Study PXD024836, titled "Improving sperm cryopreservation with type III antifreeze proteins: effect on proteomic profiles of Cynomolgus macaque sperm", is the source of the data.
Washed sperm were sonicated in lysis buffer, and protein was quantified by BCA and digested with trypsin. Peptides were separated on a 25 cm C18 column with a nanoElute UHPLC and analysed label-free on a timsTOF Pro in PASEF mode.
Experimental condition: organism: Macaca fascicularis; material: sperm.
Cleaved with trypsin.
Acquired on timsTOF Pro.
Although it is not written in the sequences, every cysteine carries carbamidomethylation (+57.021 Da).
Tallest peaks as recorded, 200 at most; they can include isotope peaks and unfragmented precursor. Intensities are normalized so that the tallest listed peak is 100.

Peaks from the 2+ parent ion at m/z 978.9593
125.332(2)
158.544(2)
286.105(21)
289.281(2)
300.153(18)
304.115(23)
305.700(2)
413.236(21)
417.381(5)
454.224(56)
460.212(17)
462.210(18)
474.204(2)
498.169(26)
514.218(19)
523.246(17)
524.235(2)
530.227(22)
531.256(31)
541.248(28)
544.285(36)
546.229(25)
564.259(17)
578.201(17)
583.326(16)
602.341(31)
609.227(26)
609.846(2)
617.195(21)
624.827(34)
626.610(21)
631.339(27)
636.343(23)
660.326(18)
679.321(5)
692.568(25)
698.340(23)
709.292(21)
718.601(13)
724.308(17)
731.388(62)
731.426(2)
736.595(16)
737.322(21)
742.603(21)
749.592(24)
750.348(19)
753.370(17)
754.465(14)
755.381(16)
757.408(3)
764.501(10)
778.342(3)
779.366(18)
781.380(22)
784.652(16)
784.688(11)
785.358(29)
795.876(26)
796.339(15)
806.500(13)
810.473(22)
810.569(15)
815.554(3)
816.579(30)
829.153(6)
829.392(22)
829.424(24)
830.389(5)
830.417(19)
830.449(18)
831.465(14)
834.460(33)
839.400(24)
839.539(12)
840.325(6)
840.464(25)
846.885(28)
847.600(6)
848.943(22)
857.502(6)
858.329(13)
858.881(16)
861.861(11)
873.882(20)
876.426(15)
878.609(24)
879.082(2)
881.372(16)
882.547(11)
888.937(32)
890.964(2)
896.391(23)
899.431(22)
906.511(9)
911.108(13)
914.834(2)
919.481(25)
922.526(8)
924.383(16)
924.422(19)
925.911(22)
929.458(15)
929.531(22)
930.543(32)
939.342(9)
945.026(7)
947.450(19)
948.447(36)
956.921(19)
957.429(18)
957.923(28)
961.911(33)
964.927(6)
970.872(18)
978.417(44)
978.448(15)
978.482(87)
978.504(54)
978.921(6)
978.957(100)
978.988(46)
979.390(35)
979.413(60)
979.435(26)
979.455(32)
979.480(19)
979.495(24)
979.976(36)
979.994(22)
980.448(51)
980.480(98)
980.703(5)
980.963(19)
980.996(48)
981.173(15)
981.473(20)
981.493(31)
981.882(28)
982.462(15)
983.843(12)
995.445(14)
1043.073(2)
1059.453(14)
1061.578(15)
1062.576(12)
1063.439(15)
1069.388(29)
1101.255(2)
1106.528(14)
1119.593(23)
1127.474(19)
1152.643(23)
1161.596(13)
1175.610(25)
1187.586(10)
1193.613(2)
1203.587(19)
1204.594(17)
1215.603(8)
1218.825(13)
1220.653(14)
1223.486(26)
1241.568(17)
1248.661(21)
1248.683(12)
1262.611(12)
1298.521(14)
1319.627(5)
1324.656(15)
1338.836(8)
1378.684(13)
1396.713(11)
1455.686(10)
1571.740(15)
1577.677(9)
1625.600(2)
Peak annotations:
y6 602.341
y7 +E 731.388
y8 +V 830.449
y9 +V 929.531
y11 +TM 1161.596
y12 +S 1248.661
y12(2+) 624.827
b3 +SSE 304.115
b6 +LYE 709.292
b7 +S 796.339
b10 +TMV 1127.474
b3-H2O 286.105
Peptide call: SSELYESTMVVEGVLGEK (0.90)
PTMs: none | Formula: C84H137N19O32S | Calculated monoisotopic mass: 1955.9398 Da | Mass error: -18.2 ppm